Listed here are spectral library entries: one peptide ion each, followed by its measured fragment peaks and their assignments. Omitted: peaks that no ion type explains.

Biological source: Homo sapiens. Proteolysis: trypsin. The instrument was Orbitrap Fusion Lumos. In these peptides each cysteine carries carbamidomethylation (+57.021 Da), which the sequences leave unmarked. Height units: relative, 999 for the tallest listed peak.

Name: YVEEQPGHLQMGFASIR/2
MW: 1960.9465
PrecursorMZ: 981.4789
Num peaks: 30
175.118 126 y1
235.143 304 a2
241.082 100 int(EE-H2O)
258.108 66 int(EQ)
259.092 70 int(EE)
263.138 179 b2
292.140 47 int(PGH)
369.140 67 int(EEQ-H2O)
375.235 50 y3
387.150 85 int(EEQ)
392.182 133 b3
446.273 47 y4
521.225 104 b4
580.304 49 y10++
649.285 53 b5
650.362 125 y6
657.343 246 y12++
712.365 64 y13-H2O++
712.863 121 y13-NH3++
781.401 144 y7
850.411 51 y15++
909.459 262 y8
940.418 73 b8
1022.543 253 y9
1159.601 130 y10
1216.622 152 y11
1296.651 65 y12-NH3
1313.673 999 y12
1424.704 50 y13-NH3
1441.733 67 y13
Conf.: high

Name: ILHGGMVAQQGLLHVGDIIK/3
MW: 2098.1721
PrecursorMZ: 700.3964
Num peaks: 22
199.180 234 a2
260.196 190 y2
299.171 604 int(VAQ)
364.233 579 b3
373.281 170 y3
391.232 204 y7++
545.330 263 y5
625.008 999 y18+++
644.397 342 y6
708.386 302 b7
779.426 241 b8
781.454 654 y7
863.954 406 b17++
868.479 414 y17++
894.538 450 y8
907.477 168 b9
920.497 167 b18++
937.009 282 y18++
1064.644 512 y10
1092.559 343 b11
1175.676 166 y11-NH3
1391.795 167 y13
Conf.: high

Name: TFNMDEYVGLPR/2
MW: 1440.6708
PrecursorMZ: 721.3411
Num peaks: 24
136.075 40 immonium Y
175.119 61 y1
218.095 62 int(NM-CO)
221.128 999 a2
246.090 75 int(NM)
249.123 268 b2
255.145 141 y2-NH3
262.119 87 int(FN)
272.172 341 y2
361.118 55 int(NMD)
363.167 195 b3
385.255 53 y3
408.142 28 int(DEY)
442.278 435 y4
490.160 28 int(NMDE)
541.346 237 y5
704.409 321 y6
815.442 57 y7-H2O
833.451 405 y7
930.460 33 y8-H2O
948.478 673 y8
1079.518 371 y9
1176.533 119 y10-NH3
1193.561 804 y10
Conf.: high